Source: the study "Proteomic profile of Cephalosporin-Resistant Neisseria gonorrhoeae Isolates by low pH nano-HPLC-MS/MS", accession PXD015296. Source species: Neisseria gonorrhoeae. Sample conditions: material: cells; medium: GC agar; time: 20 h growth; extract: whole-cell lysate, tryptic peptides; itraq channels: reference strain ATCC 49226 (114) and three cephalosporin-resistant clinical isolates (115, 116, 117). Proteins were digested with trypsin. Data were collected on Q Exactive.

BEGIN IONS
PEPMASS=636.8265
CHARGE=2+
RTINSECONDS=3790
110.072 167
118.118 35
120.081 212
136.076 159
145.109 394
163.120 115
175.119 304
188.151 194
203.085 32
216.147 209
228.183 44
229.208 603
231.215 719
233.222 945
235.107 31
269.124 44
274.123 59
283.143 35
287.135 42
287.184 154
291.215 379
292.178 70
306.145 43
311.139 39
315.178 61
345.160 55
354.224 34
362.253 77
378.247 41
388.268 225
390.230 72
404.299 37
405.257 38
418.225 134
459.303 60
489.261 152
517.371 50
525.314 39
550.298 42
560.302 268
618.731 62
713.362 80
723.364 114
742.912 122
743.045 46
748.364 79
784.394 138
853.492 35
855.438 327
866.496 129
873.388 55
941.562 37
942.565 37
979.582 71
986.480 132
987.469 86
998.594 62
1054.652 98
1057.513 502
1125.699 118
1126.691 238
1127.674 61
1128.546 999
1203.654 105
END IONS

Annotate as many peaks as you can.
175.119 [y1 +R], 550.298 [y4 +FVE], 713.362 [y5 +Y], 784.394 [y6 +A], 855.438 [y7 +A], 986.480 [y8 +M], 1057.513 [y9 +A], 216.147 [b1 +(itraq4)-A], 287.184 [b2 +A], 418.225 [b3 +M], 489.261 [b4 +A], 560.302 [b5 +A], 723.364 [b6 +Y], 287.135 [y2-NH3], 188.151 [a1], 390.230 [a3], 274.123 [int AMA], 306.145 [int AAY], 345.160 [int AMAA], 120.081 [F immonium], 136.076 [Y immonium], 145.109 [whole tag]

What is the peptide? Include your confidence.
- (itraq4)-AAMAAYFVER	0.90

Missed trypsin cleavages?
No.

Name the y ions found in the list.
y1, y4, y5, y6, y7, y8 and y9.

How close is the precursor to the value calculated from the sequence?
Calculation gives m/z 636.8300, hence an error of -5.5 ppm.